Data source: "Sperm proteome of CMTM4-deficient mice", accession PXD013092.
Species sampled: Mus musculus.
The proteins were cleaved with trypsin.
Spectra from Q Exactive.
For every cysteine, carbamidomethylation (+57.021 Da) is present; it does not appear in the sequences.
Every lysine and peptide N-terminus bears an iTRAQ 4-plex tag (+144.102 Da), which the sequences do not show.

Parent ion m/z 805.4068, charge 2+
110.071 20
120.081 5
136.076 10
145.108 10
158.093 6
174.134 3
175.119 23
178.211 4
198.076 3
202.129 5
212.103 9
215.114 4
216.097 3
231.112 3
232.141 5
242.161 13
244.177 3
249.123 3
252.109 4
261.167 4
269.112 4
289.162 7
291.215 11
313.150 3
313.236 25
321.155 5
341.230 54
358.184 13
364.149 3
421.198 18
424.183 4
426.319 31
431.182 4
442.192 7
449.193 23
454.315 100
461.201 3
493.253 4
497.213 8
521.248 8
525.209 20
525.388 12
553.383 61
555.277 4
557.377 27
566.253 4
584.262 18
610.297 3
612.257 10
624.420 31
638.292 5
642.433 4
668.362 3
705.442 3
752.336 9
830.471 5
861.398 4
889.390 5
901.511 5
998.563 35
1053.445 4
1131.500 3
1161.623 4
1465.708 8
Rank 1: GSCYPATGDLLVGR
Assignment confidence: secure, 99%
Mods: only the fixed ones
Molecular formula: C66[13C]3H112N19[15N]O22S
Calculated monoisotopic mass: 1608.8052 Da
Intensity explained: 32%
Protein: Laminin subunit beta-2 (Lamb2, Q61292)
Protein positions: 48-61
Taxon: Mus musculus
Residues whose order the peaks leave open: T7-D9, L10-V12
Assignments:
998.563 → y10
557.377 → y5
449.193 → b3
175.119 → y1
584.262 → a4
421.198 → a3
136.076 → imm. Y
612.257 → b4
145.108 → whole tag
442.192 → PATGD internal
289.162 → b2
158.093 → y1-NH3
202.129 → b1
830.471 → y8
232.141 → y2
901.511 → y9
261.167 → a2
1161.623 → y11
555.277 → PATGDL internal
1053.445 → b9
431.182 → b3-H2O
215.114 → y2-NH3
174.134 → a1